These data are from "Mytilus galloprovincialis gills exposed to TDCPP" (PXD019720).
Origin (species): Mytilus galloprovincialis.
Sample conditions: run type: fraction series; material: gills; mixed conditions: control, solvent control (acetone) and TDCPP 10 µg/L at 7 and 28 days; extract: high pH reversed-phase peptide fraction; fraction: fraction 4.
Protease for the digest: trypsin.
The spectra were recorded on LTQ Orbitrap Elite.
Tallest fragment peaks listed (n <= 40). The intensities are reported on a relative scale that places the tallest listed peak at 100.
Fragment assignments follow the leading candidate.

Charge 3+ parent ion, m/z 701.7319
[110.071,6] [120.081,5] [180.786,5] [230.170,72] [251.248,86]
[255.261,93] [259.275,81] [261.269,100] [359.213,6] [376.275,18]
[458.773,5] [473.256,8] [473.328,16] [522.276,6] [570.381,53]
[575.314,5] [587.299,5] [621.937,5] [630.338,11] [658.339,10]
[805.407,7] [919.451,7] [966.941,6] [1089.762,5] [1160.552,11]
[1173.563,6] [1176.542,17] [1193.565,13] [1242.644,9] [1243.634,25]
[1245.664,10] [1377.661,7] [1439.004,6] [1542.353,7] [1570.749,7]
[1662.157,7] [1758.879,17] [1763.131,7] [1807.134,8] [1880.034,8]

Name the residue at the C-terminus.
K, that is, lysine.

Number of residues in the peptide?
Residue count: 12.

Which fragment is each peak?
y1 +K(+229.16) = 376.275; y2 +P = 473.328; y3 +P = 570.381; b1 +(+229.16)-E = 359.213; b2 +N = 473.256; b3 +N = 587.299; b4 +A = 658.339; b5 +F = 805.407; b6 +N = 919.451; b8 +EQ = 1176.542; a4 = 630.338; F immonium = 120.081; cleaved tag = 230.170

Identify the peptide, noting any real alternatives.
1. (+229.16)-ENNAFNEQK(+229.16)PPK(+229.16) | 0.99

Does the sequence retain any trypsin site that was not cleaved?
The peptide contains none.